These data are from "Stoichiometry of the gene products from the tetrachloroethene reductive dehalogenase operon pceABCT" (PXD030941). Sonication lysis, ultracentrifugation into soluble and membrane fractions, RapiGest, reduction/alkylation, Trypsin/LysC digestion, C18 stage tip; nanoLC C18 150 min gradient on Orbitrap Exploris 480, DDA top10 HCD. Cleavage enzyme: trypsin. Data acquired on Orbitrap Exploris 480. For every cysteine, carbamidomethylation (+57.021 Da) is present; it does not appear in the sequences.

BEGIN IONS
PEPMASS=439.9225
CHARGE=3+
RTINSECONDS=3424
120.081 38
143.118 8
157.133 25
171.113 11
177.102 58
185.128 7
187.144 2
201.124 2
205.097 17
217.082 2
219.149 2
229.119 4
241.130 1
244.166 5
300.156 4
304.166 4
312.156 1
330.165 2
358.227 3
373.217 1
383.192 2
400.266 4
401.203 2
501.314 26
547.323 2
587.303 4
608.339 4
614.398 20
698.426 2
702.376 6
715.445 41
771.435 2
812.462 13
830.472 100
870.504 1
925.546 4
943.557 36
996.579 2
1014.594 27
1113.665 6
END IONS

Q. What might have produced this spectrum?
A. GFVAIDTLTRPK, probability 99%

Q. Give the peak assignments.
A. 120.081: imm(F); 143.118: VA-CO internal; 157.133: AI-CO internal; 171.113: VA internal; 177.102: a2; 185.128: AI internal; 201.124: ID-CO internal; 205.097: b2; 217.082: DT internal; 229.119: ID internal; 244.166: y2; 300.156: AID internal; 304.166: b3; 312.156: IDT-H2O internal; 330.165: IDT internal; 358.227: y6^2; 400.266: y3; 401.203: AIDT internal; 501.314: y4; 614.398: y5; 698.426: y6-NH3; 715.445: y6; 812.462: y7-H2O; 830.472: y7; 925.546: y8-H2O; 943.557: y8; 996.579: y9-H2O; 1014.594: y9; 1113.665: y10